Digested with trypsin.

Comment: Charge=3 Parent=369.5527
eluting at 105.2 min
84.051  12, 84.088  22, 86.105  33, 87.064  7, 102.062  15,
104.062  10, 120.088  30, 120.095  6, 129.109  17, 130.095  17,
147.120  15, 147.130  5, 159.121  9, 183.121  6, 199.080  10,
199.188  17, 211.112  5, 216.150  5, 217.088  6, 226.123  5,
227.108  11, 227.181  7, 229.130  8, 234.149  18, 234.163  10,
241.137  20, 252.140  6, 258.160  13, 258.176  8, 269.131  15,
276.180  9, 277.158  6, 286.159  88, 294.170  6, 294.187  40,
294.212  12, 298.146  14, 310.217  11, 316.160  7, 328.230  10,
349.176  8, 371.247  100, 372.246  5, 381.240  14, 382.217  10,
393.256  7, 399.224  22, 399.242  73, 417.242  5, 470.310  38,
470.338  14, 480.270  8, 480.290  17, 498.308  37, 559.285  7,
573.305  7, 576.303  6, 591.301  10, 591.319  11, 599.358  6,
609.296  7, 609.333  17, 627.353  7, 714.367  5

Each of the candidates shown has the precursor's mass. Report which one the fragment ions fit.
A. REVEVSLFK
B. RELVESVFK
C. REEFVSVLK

The answer is B, RELVESVFK. Matched b and y fragment ions: 1 for A, 7 for B and 0 for C.

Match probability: 0.99
What each peak is: 294.187 is y2, 393.256 is y3, 480.290 is y4, 609.333 is y5, 286.159 is b2, 399.242 is b3, 498.308 is b4, 627.353 is b5, 277.158 is y2-NH3, 591.319 is y5-H2O, 269.131 is b2-NH3, 382.217 is b3-NH3, 258.160 is a2, 371.247 is a3, 599.358 is a5